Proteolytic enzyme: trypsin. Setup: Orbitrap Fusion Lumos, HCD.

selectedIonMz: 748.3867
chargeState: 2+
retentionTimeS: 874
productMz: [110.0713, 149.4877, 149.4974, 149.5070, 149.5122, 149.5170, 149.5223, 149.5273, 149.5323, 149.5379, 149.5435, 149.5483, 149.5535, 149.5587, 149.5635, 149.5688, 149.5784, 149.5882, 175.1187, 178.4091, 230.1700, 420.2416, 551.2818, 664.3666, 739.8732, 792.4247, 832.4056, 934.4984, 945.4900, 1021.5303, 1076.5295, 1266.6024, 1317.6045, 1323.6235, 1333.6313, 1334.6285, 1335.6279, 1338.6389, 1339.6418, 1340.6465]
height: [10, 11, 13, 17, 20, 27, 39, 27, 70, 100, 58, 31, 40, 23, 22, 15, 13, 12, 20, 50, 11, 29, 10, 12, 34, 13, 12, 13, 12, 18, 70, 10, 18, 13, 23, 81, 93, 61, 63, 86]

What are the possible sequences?
[+304.2071]-DMLQAASHYR (prob. 0.99)

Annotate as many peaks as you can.
175.1187 y1 | 832.4056 y7 | 945.4900 y8 | 1076.5295 y9 | 420.2416 b1 | 551.2818 b2 | 664.3666 b3 | 792.4247 b4 | 934.4984 b6 | 1021.5303 b7 | 739.8732 precursor-17^2 | 110.0713 imm(H)

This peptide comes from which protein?
Nuclear pore complex protein Nup133 (NUP133, Q8WUM0), residues 734 to 743.

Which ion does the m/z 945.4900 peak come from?
m/z 945.4900 corresponds to y8, i.e. the last 8 residues (LQAASHYR), charge 1+.

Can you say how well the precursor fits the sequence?
Theoretical m/z 748.3860; mass error +1.0 ppm.